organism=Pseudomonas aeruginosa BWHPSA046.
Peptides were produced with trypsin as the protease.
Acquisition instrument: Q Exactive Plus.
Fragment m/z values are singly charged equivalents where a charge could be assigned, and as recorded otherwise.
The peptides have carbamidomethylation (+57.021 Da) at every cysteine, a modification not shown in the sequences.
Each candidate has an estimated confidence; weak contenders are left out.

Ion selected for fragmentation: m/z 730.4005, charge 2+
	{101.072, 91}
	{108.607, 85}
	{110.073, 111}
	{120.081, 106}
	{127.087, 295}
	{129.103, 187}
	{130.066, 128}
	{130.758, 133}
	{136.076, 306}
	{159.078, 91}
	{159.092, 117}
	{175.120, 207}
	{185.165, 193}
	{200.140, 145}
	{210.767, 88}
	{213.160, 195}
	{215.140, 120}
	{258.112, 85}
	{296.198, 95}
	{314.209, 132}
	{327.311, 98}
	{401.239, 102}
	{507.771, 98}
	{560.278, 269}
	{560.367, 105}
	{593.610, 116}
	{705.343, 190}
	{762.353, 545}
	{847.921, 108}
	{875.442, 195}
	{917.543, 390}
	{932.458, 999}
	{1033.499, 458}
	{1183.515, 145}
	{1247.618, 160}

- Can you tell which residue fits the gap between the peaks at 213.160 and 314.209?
  The two peaks differ by 101.049; this matches threonine (T), residue mass 101.048.

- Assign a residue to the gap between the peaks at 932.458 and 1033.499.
  They sit 101.041 apart, and that matches threonine (T) (residue mass 101.048).

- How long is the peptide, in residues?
  Length: 14 residues.

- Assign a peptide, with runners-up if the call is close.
  LVTLTGLGGECLAR
Reliability: 99%

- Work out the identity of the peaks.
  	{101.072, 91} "unassigned"
	{108.607, 85} "unassigned"
	{110.073, 111} "unassigned"
	{120.081, 106} "unassigned"
	{127.087, 295} "unassigned"
	{129.103, 187} "unassigned"
	{130.066, 128} "unassigned"
	{130.758, 133} "unassigned"
	{136.076, 306} "unassigned"
	{159.078, 91} "int. TG"
	{159.092, 117} "unassigned"
	{175.120, 207} "y1"
	{185.165, 193} "a2"
	{200.140, 145} "unassigned"
	{210.767, 88} "unassigned"
	{213.160, 195} "b2"
	{215.140, 120} "int. TL"
	{258.112, 85} "unassigned"
	{296.198, 95} "b3-H2O"
	{314.209, 132} "b3"
	{327.311, 98} "unassigned"
	{401.239, 102} "unassigned"
	{507.771, 98} "unassigned"
	{560.278, 269} "unassigned"
	{560.367, 105} "unassigned"
	{593.610, 116} "unassigned"
	{705.343, 190} "y6"
	{762.353, 545} "y7"
	{847.921, 108} "unassigned"
	{875.442, 195} "y8"
	{917.543, 390} "unassigned"
	{932.458, 999} "y9"
	{1033.499, 458} "y10"
	{1183.515, 145} "unassigned"
	{1247.618, 160} "y12"

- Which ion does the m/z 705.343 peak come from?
  m/z 705.343 corresponds to y6, i.e. the last 6 residues (GECLAR), charge 1+.

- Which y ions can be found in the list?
  y1, y6, y7, y8, y9, y10 and y12.